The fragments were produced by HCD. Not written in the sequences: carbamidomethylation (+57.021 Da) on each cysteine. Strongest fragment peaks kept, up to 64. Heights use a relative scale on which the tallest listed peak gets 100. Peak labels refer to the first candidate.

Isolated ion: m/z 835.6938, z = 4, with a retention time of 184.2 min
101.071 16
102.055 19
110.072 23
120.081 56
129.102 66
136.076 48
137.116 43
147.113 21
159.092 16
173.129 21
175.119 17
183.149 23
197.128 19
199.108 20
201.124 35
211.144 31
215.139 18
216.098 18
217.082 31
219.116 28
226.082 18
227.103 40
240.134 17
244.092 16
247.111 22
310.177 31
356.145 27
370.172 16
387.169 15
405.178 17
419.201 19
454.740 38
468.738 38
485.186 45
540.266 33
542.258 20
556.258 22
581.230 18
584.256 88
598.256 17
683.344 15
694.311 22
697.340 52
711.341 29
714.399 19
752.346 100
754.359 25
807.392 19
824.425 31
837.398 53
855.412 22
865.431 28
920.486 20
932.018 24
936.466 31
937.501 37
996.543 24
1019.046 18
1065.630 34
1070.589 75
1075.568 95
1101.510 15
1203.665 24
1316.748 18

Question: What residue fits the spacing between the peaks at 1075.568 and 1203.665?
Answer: The match is lysine (K): gap 128.097, residue mass 128.095.

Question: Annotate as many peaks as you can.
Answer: 147.113 y1 | 310.177 y2 | 540.266 y4 | 752.346 y6 | 865.431 y7 | 1075.568 y9 | 1203.665 y10 | 1316.748 y11 | 1070.589 y19^2 | 227.103 b2 | 356.145 b3 | 485.186 b4 | 584.256 b5 | 697.340 b6 | 754.359 b7 | 855.412 b8 | 1101.510 b10 | 129.102 y1-H2O | 837.398 b8-H2O | 936.466 b9-H2O | 199.108 a2 | 556.258 a5 | 173.129 int TV-CO | 183.149 int PL-CO | 197.128 int VP | 201.124 int TV | 211.144 int PL | 216.098 int SQ | 217.082 int DT | 219.116 int VM[Oxidation]-CO | 247.111 int VM[Oxidation] | 370.172 int PGSQ | 405.178 int GTVM[Oxidation] | 598.256 int PGSQNN | 101.071 imm Q | 102.055 imm E | 136.076 imm Y

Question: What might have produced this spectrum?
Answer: PEEEVIGTVM[Oxidation]VPGSQNNLLLKPLLPDTEYK (confident)